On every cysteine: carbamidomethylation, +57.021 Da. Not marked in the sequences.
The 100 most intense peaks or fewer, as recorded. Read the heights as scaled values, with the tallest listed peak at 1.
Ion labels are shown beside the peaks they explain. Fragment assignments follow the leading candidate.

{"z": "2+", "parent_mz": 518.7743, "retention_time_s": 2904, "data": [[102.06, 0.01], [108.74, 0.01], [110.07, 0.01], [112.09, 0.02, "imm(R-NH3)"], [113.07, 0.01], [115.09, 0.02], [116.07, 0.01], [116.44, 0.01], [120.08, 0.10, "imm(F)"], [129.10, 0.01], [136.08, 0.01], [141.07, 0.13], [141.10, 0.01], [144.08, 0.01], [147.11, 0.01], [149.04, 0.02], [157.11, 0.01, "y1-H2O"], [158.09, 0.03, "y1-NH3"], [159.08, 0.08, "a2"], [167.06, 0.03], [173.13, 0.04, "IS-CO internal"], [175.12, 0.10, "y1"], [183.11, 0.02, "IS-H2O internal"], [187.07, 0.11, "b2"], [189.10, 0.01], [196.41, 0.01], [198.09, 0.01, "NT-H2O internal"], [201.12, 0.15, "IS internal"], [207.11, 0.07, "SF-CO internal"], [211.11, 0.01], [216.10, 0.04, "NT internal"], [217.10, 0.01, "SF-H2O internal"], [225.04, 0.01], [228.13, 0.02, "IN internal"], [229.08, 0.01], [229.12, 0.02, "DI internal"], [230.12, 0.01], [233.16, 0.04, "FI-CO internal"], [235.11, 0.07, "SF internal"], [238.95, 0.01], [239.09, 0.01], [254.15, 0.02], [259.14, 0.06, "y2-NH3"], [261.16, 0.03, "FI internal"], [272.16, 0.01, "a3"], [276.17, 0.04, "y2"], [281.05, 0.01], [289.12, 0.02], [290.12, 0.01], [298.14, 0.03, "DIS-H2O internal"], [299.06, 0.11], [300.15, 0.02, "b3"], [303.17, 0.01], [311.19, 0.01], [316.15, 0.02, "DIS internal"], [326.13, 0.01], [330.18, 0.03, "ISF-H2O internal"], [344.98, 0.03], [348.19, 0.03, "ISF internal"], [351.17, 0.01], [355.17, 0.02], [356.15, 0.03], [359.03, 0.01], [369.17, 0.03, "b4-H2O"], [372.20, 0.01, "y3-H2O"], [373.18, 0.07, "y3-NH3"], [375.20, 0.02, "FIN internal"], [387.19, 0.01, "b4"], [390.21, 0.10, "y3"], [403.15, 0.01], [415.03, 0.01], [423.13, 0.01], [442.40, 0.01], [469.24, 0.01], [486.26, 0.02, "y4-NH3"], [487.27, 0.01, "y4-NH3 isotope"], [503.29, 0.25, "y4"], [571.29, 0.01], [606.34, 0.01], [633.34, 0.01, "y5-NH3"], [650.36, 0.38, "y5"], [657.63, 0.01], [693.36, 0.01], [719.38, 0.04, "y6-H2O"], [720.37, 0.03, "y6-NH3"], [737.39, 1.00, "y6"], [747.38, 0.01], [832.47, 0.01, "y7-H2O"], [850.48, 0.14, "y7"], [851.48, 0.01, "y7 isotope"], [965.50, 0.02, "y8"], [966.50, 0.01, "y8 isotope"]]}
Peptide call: ADISFINTR
Assignment confidence: secure, 99%
Mods: none
Theoretical neutral mass: 1035.5349 Da
Precursor error: -0.8 ppm
Bonds covered: 8 of 8
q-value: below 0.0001
From protein: Uncharacterized protein (HMPREF9195_01286, A0AA87NUP3)
Location: 77-85

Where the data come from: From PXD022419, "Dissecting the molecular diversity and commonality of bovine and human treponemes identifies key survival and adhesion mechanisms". Conditions of this sample: material: cell pellet. Proteins were proteolysed with trypsin. The measurements were made on Q Exactive.